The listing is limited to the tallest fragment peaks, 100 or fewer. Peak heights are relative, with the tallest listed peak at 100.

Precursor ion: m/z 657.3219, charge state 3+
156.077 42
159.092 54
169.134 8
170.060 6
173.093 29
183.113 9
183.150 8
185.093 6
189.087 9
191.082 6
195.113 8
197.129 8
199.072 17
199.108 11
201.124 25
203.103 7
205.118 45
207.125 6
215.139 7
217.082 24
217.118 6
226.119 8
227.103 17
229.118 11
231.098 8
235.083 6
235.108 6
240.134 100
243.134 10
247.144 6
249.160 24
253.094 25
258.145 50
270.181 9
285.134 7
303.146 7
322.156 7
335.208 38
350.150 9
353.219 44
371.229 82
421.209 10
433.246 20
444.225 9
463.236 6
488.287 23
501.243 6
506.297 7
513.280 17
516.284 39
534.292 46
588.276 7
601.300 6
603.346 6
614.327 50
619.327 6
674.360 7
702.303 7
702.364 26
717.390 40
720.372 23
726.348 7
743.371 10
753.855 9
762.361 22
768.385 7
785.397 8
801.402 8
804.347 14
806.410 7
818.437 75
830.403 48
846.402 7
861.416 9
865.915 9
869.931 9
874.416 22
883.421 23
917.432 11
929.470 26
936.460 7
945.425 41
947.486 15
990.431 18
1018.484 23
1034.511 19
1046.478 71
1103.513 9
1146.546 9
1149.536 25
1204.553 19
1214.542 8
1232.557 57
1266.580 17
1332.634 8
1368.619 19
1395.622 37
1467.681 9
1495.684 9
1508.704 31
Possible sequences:
1) EKLYWTDSETNRIEVS, very high
Formula: C86H132N22O31 | Mass error: +0.5 ppm | Matched intensity: 49% | Bonds covered: 12 of 15 | Organism: Mus musculus | Neutral mass: 1968.944 Da | Order not fixed by the main ion series: E1-K2, I13-E14, V15-S16
What each peak is: {"240.134": "b2-H2O", "371.229": "b3", "818.437": "y7", "159.092": "immonium W", "258.145": "b2", "534.292": "b4", "205.118": "y2", "353.219": "b3-H2O", "717.390": "y6", "516.284": "b4-H2O", "702.364": "b5-H2O", "929.470": "y8-H2O", "201.124": "int EV-CO", "1149.536": "y10", "217.082": "int TD", "720.372": "b5", "883.421": "b14^2", "762.361": "b12^2", "874.416": "b14-H2O^2", "1034.511": "y9", "199.072": "int TD-H2O", "513.280": "int NRIE", "947.486": "y8", "229.118": "int EV", "243.134": "int IE", "189.087": "int TD-CO", "350.150": "int YW", "231.098": "int ET", "215.139": "int IE-CO", "506.297": "a4", "322.156": "int YW-CO", "203.103": "int ET-CO", "603.346": "y5", "463.236": "int LYW", "501.243": "int ETNR"}

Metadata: Digestion: none; peptides measured without protease treatment. Spectra were acquired on Q Exactive.